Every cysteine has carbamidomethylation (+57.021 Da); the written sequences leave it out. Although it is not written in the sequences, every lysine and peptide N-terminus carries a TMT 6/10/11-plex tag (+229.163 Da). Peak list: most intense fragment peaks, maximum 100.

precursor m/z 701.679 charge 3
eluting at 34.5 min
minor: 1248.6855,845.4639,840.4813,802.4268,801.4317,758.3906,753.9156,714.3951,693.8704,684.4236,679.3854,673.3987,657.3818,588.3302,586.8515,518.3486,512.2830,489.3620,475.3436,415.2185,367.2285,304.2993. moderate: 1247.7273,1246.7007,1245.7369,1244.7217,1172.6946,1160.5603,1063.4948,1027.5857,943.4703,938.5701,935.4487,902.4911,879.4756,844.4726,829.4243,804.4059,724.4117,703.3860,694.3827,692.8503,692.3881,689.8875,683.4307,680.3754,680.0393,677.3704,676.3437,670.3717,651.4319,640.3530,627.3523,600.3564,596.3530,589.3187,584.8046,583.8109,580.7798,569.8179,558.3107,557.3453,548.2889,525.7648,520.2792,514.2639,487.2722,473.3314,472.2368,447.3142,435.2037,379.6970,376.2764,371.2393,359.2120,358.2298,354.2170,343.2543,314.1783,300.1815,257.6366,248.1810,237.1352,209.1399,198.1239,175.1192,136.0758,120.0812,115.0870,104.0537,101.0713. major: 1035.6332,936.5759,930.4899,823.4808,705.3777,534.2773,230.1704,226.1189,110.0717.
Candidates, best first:
- HM[+15.9949]IMANPQMQQLMER, very high
Modifications: oxidation on M2
Formula: C84[13C]4H148N25[15N]O25S4
Monoisotopic mass: 2102.0096 Da
Bond coverage: 13 of 14
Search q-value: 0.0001
Protein: Ubiquilin-4 (Ubqln4, D4A3P1)
Residues: 211-225
Protein's organism: Rattus norvegicus
Observed mass: 2102.015 Da
Assignments: 101.07 imm Q; 104.05 imm M; 110.07 imm H; 175.12 y(1)+; 230.17 tag ion; 257.64 b(2)++; 314.18 b(3)++; 367.23 b(1)+; 379.70 b(4)++; 415.22 b(5)++; 435.20 y(3)+; 472.24 b(6)++; 514.26 b(2)+; 548.29 y(4)+; 580.78 y(9)++; 584.80 b(8)++; 627.35 b(3)+; 676.34 y(5)+; 758.39 b(4)+; 801.43 a(5)+; 804.41 y(6)+; 829.42 b(5)+; 879.48 b(6)-CH4SO+; 935.45 y(7)+; 943.47 b(6)+; 1063.49 y(8)+; 1160.56 y(9)+
Probable second peptide in the scan: QEAFPQHVLVQPQPVR, charge 3, m/z 701.40; its peaks: 371.24 y(3)+; 487.27 b(2)+; 558.31 b(3)+; 596.35 y(5)+; 705.38 b(4)+; 724.41 y(6)+; 802.43 b(5)+; 823.48 y(7)+; 930.49 b(6)+; 1035.63 y(9)+; 1172.69 y(10)+

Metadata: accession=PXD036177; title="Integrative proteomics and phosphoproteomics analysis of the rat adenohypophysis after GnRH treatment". Origin (species): Rattus norvegicus. Proteins were subjected to digestion with trypsin. How were the spectra acquired? On Q Exactive HF, using HCD.